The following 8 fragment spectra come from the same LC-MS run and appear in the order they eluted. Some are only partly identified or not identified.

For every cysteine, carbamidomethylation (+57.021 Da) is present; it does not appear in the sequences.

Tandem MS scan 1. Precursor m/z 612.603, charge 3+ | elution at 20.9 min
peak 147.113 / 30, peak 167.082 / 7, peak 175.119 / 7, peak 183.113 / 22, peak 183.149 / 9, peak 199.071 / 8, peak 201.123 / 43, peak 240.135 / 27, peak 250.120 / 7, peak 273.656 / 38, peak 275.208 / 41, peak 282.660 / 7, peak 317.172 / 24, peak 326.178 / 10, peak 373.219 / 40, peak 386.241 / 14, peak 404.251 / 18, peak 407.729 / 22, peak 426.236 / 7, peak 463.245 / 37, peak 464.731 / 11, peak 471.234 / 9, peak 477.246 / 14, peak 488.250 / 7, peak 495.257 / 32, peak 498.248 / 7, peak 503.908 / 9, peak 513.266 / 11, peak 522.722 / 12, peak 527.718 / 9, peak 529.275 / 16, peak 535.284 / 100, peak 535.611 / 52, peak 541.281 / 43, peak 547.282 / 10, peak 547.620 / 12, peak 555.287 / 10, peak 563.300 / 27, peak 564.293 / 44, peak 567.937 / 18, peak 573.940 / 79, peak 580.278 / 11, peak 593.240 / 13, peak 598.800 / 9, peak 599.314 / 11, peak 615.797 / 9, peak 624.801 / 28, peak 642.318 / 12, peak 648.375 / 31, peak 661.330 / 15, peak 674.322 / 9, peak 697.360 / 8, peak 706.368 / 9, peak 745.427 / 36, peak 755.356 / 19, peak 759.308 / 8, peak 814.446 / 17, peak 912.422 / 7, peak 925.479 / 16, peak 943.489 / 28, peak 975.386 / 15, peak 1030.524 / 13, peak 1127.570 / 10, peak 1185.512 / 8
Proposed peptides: {"EVKSS[Phospho]PSES[Phospho]PLMEKK": "60%", "EVKS[Phospho]SPSES[Phospho]PLMEKK": "35%"}
Too few site-determining ions to place the modification firmly.
Matched peaks for the leading candidate: 147.113 y1; 201.123 a2; 275.208 y2; 373.219 y6^2+; 386.241 y3-H2O; 404.251 y3; 407.729 y7-H3PO4^2+; 426.236 b4-H2O; 513.266 b5-H3PO4; 564.293 y10-H3PO4^2+; 648.375 y5; 745.427 y6; 755.356 y13-H3PO4^2+; 814.446 y7-H3PO4; 912.422 y7; 943.489 y8-H3PO4; 1030.524 y9-H3PO4; 1127.570 y10-H3PO4

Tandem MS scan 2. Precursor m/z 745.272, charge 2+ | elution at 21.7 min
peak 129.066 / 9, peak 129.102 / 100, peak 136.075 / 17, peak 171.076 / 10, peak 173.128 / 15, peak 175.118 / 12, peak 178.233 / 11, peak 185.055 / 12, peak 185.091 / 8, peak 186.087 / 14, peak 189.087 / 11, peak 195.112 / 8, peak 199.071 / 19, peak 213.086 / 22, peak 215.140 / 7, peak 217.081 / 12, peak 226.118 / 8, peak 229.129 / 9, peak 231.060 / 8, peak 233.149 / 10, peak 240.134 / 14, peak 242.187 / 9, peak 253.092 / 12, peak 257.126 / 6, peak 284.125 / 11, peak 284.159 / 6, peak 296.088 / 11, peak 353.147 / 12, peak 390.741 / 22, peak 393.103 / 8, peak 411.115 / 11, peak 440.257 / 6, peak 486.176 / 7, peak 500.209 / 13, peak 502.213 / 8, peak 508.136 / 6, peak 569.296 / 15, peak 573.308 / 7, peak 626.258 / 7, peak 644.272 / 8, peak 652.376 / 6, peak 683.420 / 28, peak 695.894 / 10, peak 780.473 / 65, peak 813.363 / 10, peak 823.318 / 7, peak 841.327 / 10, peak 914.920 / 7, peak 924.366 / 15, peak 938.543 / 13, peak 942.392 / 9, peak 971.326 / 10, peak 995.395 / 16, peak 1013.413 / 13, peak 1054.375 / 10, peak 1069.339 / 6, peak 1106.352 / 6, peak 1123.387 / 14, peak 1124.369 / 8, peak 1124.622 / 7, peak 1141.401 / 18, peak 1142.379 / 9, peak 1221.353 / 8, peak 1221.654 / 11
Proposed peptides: {"AGGAGGEGS[Phospho]DDDTSLT": "40%", "AGGAGGEGSDDDTS[Phospho]LT": "30%", "AGGAGGEGSDDDT[Phospho]SLT": "20%"}
Too few site-determining ions to place the modification firmly.
Matched peaks for the leading candidate: 129.066 b2; 186.087 b3; 215.140 y2-H2O; 229.129 a4; 233.149 y2; 257.126 b4; 500.209 b7; 626.258 b9-H3PO4; 971.326 b12-H3PO4
Apparently also in the isolation window: DHTEQTETAPDASAPPSVRPK (3+, m/z 745.36): 253.092 b2; 683.420 y6; 780.473 y7; 841.327 b7; 938.543 y9; 1013.413 b9; 1221.654 y12

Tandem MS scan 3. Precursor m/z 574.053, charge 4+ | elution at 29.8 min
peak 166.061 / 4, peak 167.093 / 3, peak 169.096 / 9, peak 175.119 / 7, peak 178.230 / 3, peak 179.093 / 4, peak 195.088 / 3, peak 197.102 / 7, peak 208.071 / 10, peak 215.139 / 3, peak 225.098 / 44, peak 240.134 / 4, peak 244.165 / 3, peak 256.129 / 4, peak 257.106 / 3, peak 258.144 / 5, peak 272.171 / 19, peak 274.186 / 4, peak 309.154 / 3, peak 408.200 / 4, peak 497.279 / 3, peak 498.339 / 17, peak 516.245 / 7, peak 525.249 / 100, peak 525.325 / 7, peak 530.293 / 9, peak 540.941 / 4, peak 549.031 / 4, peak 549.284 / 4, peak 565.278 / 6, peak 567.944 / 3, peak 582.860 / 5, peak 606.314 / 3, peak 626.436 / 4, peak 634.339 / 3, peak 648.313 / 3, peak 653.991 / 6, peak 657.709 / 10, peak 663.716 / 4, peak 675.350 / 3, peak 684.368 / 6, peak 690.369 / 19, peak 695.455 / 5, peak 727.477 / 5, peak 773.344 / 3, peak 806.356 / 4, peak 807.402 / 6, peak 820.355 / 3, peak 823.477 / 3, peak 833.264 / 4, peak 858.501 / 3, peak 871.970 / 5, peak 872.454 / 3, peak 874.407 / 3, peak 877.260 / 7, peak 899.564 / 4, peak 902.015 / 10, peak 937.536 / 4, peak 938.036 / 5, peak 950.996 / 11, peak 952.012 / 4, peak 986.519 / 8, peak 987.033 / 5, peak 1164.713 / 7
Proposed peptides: {"SHPASASAPRS[Phospho]PPAATTKPLLR": "75%", "SHPASAS[Phospho]APRSPPAATTKPLLR": "20%"}
Too few site-determining ions to place the modification firmly.
Matched peaks for the leading candidate: 175.119 y1; 197.102 a2; 225.098 b2; 240.134 PAA internal; 256.129 PAS internal; 498.339 y4; 525.325 y10-H2O^2+; 582.860 y11^2+; 626.436 y5; 634.339 y18^3+; 690.369 y20^3+; 727.477 y6; 858.501 y17-H3PO4^2+; 871.970 y16^2+; 899.564 y8; 902.015 y18-H3PO4^2+; 937.536 y19-H3PO4^2+; 938.036 y19-H3PO4^2+ 13C; 950.996 y18^2+; 986.519 y19^2+; 1164.713 y11

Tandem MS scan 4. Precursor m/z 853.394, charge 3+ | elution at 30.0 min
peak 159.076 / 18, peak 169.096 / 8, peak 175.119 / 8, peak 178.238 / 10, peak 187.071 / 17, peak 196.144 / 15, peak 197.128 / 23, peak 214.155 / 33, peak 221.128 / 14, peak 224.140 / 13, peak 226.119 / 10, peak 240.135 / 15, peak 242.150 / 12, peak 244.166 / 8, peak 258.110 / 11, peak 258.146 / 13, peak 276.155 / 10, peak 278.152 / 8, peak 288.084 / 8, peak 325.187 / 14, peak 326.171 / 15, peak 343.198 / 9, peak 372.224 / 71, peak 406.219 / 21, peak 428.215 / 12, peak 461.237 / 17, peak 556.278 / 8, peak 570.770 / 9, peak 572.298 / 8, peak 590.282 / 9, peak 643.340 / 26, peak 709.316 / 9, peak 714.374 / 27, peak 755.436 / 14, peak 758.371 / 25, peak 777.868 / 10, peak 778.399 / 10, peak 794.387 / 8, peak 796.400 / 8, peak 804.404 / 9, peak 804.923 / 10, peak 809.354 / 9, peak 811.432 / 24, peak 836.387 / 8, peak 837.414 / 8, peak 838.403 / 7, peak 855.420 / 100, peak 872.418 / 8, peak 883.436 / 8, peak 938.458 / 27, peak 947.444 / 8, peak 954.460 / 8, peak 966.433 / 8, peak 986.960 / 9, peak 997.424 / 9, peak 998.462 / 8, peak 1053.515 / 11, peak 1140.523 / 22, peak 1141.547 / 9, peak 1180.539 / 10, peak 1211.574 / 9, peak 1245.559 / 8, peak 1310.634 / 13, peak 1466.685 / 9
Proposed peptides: {"QLTFTAEDSGKESKT[Phospho]PPAEGQEK": "70%", "QLTFTAEDSGKES[Phospho]KTPPAEGQEK": "10%"}
Too few site-determining ions to place the modification firmly.
Matched peaks for the leading candidate: 214.155 a2; 224.140 b2-H2O; 242.150 b2; 258.110 AEG internal; 258.146 y2-H2O; 276.155 y2; 325.187 b3-H2O; 326.171 b3-NH3; 343.198 b3; 428.215 y8^2+; 461.237 y4; 590.282 y5; 758.371 y7; 837.414 y8-H2O; 838.403 y8-NH3; 855.420 y8; 938.458 y9-H3PO4

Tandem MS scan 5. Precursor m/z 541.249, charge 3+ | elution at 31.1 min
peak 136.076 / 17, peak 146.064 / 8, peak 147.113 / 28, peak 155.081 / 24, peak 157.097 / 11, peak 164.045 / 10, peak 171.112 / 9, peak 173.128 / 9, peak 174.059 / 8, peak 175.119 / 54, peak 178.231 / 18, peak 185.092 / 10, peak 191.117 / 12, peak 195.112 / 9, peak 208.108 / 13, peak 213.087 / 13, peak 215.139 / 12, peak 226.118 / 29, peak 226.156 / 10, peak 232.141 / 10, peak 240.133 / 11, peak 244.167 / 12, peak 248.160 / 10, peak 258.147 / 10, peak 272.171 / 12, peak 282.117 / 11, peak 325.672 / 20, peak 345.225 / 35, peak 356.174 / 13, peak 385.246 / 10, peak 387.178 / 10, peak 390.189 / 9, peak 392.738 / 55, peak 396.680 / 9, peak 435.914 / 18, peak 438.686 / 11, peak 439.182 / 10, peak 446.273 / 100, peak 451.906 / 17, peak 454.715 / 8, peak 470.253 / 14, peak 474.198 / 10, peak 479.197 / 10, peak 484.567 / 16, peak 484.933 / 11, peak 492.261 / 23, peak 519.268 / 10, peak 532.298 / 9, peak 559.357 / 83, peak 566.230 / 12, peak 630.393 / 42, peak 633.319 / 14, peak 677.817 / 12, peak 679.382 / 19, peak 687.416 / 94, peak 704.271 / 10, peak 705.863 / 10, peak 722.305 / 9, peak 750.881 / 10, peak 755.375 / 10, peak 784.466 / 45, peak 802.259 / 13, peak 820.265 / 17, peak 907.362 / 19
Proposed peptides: {"GSHS[Phospho]QSSSPGALTLGR": "45%", "GSHSQS[Phospho]SSPGALTLGR": "30%", "GSHSQSSS[Phospho]PGALTLGR": "10%", "GSHSQSS[Phospho]SPGALTLGR": "5%"}
Too few site-determining ions to place the modification firmly.
Matched peaks for the leading candidate: 155.081 PG internal; 157.097 SP-CO internal; 171.112 LG internal; 175.119 y1; 185.092 SP internal; 215.139 LT internal; 226.118 PGA internal; 232.141 y2; 282.117 b3; 345.225 y3; 385.246 LTLG internal; 392.738 y8^2+; 446.273 y4; 479.197 b5-H3PO4; 559.357 y5; 566.230 b6-H3PO4; 630.393 y6; 687.416 y7; 784.466 y8; 820.265 b8-H2O

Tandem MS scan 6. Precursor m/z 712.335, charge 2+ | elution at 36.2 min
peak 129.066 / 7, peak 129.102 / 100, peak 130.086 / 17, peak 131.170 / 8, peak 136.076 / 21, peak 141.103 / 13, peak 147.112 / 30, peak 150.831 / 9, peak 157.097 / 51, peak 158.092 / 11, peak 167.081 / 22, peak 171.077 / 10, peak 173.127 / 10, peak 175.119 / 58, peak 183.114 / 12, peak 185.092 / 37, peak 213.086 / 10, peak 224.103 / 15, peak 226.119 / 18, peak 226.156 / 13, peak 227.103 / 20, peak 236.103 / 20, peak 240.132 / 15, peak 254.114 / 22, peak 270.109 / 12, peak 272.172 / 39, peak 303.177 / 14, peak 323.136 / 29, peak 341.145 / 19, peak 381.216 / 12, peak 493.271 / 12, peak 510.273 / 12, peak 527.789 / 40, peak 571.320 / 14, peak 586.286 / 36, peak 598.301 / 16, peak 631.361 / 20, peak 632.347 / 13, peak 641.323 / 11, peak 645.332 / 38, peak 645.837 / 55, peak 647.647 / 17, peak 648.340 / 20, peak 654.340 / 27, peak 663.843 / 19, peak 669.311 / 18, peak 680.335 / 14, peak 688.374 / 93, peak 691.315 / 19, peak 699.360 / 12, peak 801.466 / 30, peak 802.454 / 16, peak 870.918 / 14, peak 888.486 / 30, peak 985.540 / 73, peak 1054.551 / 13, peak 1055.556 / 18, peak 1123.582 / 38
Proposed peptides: {"SPSS[Phospho]PSLGSLQQR": "90%", "SPS[Phospho]SPSLGSLQQR": "5%"}
Too few site-determining ions to place the modification firmly.
Formula: C55H95N18O24P
Matched peaks for the leading candidate: 157.097 a2; 158.092 y1-NH3; 167.081 b2-H2O; 175.119 y1; 185.092 b2; 254.114 b3-H2O; 303.177 y2; 341.145 b4-H3PO4; 493.271 y9^2+; 527.789 y10-H3PO4^2+; 688.374 y6; 801.466 y7; 888.486 y8; 985.540 y9; 1054.551 y10-H3PO4

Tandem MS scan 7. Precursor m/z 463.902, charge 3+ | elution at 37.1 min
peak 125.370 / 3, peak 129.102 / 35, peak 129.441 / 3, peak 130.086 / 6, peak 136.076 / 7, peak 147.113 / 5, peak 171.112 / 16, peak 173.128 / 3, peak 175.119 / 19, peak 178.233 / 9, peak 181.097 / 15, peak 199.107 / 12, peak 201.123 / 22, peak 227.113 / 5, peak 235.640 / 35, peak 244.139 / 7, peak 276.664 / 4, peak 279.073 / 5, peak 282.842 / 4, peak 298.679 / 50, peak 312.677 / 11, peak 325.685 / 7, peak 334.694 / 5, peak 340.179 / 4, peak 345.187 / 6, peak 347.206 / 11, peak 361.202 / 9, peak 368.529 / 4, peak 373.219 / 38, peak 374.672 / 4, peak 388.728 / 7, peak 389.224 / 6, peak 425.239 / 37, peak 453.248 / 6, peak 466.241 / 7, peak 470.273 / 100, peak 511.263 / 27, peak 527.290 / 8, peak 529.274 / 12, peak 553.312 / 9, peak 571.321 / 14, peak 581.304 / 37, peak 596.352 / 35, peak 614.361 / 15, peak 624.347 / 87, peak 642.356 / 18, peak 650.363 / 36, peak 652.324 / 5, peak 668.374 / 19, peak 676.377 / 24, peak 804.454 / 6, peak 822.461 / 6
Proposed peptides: {"SRTPS[Phospho]LPTPPTR": "55%", "SRTPSLPT[Phospho]PPTR": "40%"}
Too few site-determining ions to place the modification firmly.
Matched peaks for the leading candidate: 171.112 TP-CO internal; 175.119 y1; 181.097 TP-H2O internal; 199.107 TP internal; 227.113 b2-NH3; 235.640 y4^2+; 244.139 b2; 312.677 b6-H3PO4^2+; 325.685 y6-H2O^2+; 334.694 y6^2+; 345.187 b3; 361.202 b7-H3PO4^2+; 373.219 y3; 453.248 y4-NH3; 470.273 y4; 511.263 b5-H3PO4; 553.312 y5-H2O; 571.321 y5; 624.347 b6-H3PO4; 650.363 y6-H2O; 668.374 y6; 822.461 b8-H3PO4

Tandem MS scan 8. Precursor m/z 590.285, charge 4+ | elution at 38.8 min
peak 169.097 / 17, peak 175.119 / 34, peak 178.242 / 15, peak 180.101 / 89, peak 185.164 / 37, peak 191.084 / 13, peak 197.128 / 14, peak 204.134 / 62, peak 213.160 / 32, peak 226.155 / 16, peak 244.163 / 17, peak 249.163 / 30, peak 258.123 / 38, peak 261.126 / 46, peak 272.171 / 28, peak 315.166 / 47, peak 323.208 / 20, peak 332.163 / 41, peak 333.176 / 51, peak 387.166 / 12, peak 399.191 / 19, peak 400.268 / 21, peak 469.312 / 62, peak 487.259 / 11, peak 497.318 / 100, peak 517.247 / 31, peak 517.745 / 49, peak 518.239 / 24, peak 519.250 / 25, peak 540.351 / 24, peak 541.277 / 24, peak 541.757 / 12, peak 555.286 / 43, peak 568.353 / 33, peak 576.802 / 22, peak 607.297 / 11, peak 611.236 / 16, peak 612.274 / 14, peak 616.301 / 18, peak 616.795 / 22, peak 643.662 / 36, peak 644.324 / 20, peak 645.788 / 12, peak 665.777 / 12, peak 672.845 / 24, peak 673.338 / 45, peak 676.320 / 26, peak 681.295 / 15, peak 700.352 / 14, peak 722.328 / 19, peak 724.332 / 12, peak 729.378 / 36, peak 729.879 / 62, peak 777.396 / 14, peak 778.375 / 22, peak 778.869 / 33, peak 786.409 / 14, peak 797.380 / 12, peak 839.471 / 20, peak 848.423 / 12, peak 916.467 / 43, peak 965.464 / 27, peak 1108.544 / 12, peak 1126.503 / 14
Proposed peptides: {"IM[Oxidation]APPERDLS[Phospho]PSEGDVAPPKR": "85%"}
Formula: C97H161N28O36PS
Matched peaks: 175.119 y1; 197.128 b2-CH4SO; 249.163 y4^2+; 261.126 b2; 323.208 PPK internal; 332.163 b3; 400.268 y3; 497.318 y4; 568.353 y5; 576.802 y11^2+; 676.320 y18^3+; 839.471 y8; 916.467 y17-H3PO4^2+; 965.464 y17^2+; 1108.544 b10-H3PO4

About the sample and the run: The sample is from Mus musculus. Conditions of this sample: strain: C57; material: sensorimotor cortex homogenate; treatment: alpha-synuclein preformed fibrils; time: 3 months post-injection; extract: phosphopeptide enrichment (PolyMAC). The proteins were cleaved with trypsin. Data were collected with HCD fragmentation on Orbitrap Fusion Lumos.